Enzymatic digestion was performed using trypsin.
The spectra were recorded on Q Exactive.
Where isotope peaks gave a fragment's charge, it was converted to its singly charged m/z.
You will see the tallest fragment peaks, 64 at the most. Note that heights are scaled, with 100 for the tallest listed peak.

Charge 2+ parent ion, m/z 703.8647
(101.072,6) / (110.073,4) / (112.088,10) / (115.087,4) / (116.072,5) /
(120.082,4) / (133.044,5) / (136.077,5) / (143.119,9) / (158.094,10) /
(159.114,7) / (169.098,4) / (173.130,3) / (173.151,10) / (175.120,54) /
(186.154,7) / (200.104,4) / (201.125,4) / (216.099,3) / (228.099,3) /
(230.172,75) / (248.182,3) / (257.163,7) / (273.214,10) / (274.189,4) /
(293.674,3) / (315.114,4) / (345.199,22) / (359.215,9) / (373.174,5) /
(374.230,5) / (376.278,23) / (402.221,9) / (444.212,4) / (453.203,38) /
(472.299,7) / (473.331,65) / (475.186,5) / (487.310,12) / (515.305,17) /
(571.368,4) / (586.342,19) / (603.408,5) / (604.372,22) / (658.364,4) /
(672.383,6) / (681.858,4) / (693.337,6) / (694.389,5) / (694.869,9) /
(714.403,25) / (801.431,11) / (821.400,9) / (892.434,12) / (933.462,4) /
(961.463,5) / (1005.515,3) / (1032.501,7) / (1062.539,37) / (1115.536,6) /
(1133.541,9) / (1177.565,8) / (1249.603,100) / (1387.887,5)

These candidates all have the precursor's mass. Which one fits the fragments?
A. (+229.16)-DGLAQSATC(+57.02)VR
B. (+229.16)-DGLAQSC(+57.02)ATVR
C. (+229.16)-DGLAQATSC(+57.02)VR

(+229.16)-DGLAQSC(+57.02)ATVR, listed as B. How many b and y ions does each candidate match? 14 for A, 16 for B and 13 for C.

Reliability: very strong
Peak labels: Imm-Q (101.072), Imm-R-NH3 (112.088), Imm-C(cam) (133.044), y1-NH3 (158.094), y1 (175.120), intact tag (230.172), y2-NH3 (257.163), y2 (274.189), b1 (345.199), a2 (374.230), b2 (402.221), a3 (487.310), b3 (515.305), b4 (586.342), y6 (693.337), parent-H2O²⁺ (694.869), b5 (714.403), b6 (801.431), y7 (821.400), y8 (892.434), b7 (961.463), y9 (1005.515), b8 (1032.501), y10 (1062.539), b9-H2O (1115.536), b9 (1133.541)